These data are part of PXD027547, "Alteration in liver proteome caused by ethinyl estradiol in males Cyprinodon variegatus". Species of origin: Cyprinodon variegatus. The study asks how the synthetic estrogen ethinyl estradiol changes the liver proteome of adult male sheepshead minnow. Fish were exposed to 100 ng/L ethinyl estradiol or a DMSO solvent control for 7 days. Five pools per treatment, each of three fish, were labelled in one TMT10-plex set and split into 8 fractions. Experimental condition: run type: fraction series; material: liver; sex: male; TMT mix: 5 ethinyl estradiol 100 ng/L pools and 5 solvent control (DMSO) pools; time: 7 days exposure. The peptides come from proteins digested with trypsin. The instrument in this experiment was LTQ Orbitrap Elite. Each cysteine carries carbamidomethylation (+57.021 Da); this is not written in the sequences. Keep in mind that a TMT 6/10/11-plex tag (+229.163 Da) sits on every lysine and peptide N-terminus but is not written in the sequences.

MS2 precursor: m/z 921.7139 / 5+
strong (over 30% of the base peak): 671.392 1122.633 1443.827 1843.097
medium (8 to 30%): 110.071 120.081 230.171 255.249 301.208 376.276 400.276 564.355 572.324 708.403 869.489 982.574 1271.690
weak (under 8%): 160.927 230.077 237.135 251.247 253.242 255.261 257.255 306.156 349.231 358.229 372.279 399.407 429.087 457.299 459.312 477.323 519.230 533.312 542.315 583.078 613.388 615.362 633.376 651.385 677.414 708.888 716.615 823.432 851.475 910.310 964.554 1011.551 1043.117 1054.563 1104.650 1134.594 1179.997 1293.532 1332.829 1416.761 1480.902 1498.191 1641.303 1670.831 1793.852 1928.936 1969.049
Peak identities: y1+ at 376.276; y2+ at 477.323; y3+ at 564.355; y4+ at 651.385; y5+ at 708.403; y6+ at 823.432; b1+ at 358.229; b2+ at 457.299; b3+ at 572.324; b4+ at 671.392; b6+ at 869.489; b7+ at 982.574; b20++ at 1122.633; y2-H2O+ at 459.312; y4-H2O+ at 633.376; y22-NH3++ at 1271.690; b6-H2O+ at 851.475; b7-H2O+ at 964.554; b36-NH3++ at 1969.049; internal PAH at 306.156; imm(H) at 110.071; imm(F) at 120.081; whole tag at 230.171
Best hit: QVDVPTLTGAFGILPAHVPTLQVLRPGVVTVFNDDGSSTK (highly likely)
Modified residues: only the fixed ones | Precursor mass error: -1.9 ppm | Intensity explained: 39% | Backbone bonds with an ion: 13 of 39 | Source protein: ATP synthase F(1) complex subunit delta, mitochondrial (A0A3Q2E3D0) | Order not shown by the fragments: P5-T6, T8-T20, L21-D34